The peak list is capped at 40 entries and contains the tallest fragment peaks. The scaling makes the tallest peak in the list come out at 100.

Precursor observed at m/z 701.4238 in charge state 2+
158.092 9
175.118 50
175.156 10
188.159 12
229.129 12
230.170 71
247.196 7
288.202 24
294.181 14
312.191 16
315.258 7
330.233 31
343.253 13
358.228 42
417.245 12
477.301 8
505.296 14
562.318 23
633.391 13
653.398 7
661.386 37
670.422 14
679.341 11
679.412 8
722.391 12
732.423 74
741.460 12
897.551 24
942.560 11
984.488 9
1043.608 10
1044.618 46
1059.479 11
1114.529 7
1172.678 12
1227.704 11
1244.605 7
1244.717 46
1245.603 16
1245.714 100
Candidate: (+229.16)-QFGVAPLTIAR [99%]
Modifications: a TMT 6/10/11-plex tag on the N-terminus
Theoretical neutral mass: 1400.8343 Da
Mass error: -0.9 ppm
Matched intensity: 62%
Backbone bonds with an ion: 8 of 10
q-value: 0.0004
From protein: Collagen alpha-3(VI) chain (Col6a3, E9PWQ3)
Location: 1358-1368
Taxon: Mus musculus
Precursor neutral mass: 1400.833 Da
Order not shown by the fragments: P6-L7, I9-A10
What each peak is:
| m/z | ion |
|---|---|
| 732.42 | b5 |
| 230.17 | whole tag |
| 175.12 | y1 |
| 1044.62 | y10 |
| 358.23 | b1 |
| 661.39 | b4 |
| 330.23 | a1 |
| 897.55 | y9 |
| 562.32 | b3 |
| 312.19 | internal PLT |
| 670.42 | y6 |
| 294.18 | internal PLT-H2O |
| 505.30 | b2 |
| 633.39 | a4 |
| 229.13 | y2-NH3 |
| 741.46 | y7 |
| 942.56 | b7 |
| 1043.61 | b8 |
| 158.09 | y1-NH3 |
| 477.30 | a2 |
| 653.40 | y6-NH3 |

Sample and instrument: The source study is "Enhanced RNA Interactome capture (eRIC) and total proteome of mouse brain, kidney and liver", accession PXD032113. Derived from Mus musculus. Conditions of this sample: strain: C57BL/6J; genotype: wild type. Digestion enzyme: trypsin. Measurements were performed with Orbitrap Fusion Lumos as the instrument.